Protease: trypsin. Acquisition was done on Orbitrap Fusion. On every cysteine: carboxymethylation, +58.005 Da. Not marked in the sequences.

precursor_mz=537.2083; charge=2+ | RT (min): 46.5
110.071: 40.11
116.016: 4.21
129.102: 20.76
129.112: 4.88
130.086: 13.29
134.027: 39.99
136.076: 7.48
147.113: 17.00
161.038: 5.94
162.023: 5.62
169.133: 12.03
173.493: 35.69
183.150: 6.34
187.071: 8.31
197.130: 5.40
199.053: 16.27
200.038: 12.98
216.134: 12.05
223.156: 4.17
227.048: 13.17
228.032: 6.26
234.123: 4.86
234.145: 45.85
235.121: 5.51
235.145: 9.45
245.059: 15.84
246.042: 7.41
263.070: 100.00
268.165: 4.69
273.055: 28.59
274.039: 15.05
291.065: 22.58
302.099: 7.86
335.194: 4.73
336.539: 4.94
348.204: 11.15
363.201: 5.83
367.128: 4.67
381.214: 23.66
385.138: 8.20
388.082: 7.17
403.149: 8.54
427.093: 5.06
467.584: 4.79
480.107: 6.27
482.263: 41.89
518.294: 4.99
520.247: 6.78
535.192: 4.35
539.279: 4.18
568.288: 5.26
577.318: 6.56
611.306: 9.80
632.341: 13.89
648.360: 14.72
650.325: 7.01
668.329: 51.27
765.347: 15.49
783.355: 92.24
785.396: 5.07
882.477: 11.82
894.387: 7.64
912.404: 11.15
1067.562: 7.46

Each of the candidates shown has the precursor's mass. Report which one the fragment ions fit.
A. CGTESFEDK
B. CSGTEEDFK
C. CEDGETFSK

Answer: C

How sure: very strong, 99%
Explained peaks: 129.102: y1-H2O, 130.086: y1-NH3, 134.027: a1, 147.113: y1, 187.071: internal GE, 216.134: y2-H2O, 234.145: y2, 263.070: a2, 273.055: b2-H2O, 291.065: b2, 302.099: internal EDG, 363.201: y3-H2O, 381.214: y3, 388.082: b3-H2O, 403.149: internal DGET, 482.263: y4, 611.306: y5, 650.325: y6-H2O, 668.329: y6, 765.347: y7-H2O, 783.355: y7, 894.387: y8-H2O, 912.404: y8